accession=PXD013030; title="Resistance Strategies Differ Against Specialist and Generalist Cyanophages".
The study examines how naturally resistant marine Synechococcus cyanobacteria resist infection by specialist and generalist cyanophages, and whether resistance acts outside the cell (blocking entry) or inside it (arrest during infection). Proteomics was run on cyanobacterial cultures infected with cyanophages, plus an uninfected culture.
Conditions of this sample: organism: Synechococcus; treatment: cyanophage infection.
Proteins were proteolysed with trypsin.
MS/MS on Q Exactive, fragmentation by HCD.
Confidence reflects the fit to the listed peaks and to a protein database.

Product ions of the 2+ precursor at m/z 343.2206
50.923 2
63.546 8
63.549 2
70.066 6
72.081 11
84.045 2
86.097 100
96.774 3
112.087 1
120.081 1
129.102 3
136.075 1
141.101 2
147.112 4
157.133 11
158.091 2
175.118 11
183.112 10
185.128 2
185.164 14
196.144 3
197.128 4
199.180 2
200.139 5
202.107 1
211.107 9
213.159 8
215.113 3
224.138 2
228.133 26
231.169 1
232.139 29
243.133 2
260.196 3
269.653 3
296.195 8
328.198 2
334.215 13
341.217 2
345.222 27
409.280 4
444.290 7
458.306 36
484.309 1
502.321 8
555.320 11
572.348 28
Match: GIGLIGR
Confidence in the match: 75%
Other contenders: other - 25%
Labelled peaks: {"86.097": "immonium L/I", "458.306": "y4", "232.139": "y2", "345.222": "y3", "228.133": "b3", "334.215": "parent-H2O²⁺", "175.118": "y1", "200.139": "a3", "215.113": "y2-NH3", "341.217": "b4", "158.091": "y1-NH3", "328.198": "y3-NH3", "112.087": "immonium R-NH3"}